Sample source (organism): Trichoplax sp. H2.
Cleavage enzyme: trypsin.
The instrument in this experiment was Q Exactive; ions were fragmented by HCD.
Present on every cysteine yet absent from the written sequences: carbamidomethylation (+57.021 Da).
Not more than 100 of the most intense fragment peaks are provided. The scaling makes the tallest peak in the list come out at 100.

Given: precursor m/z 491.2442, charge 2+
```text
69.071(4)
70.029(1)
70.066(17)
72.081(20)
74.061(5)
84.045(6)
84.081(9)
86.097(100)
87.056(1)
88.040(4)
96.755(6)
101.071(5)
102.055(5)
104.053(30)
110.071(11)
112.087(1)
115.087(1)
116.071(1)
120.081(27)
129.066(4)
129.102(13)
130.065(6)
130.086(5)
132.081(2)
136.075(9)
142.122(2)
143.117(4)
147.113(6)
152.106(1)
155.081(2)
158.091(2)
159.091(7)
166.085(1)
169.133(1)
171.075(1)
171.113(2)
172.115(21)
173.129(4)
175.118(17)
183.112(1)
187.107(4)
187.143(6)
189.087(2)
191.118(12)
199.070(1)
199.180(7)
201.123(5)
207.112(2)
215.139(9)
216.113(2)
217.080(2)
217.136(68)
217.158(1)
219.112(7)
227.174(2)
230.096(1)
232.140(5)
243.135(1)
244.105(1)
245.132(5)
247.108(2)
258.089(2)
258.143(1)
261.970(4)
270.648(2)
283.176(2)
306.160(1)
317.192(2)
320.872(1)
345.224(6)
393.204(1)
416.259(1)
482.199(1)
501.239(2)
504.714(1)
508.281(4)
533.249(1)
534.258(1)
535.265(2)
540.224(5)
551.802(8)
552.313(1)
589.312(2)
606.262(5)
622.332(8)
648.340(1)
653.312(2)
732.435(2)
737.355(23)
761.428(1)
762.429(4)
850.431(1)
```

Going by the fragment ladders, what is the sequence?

The precursor ion (m/z 491.2442, charge 2+) has a neutral mass of 980.474 Da.

y series from the C-terminal end, starting value H2O + H+ (19.018):
y1 175.118: +156.100 = R
y2 232.140: +57.022 = G
y3 345.224: +113.084 = L/I
y4 508.281: +163.057 = Y
y5 622.332: +114.051 = N
y6 737.355: +115.023 = D
y7 850.431: +113.076 = L/I
How far from the last y ion to MH+? 131.05 = M

We match the spectrum to MIDNYLGR, calculated mass 980.475 Da. The mass differences alone cannot distinguish L from I.

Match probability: 0.99
Peak identities: {"L/I immonium": 86.097, "a2": 217.136, "M immonium": 104.053, "y6": 737.355, "y1": 175.118, "Y immonium": 136.075, "y5": 622.332, "y3": 345.224, "y2": 232.140, "b2": 245.132, "y4": 508.281, "int LG-CO": 143.117, "D immonium": 88.040, "y1-NH3": 158.091, "int LG": 171.113, "y7": 850.431, "R-NH3 immonium": 112.087, "N immonium": 87.056}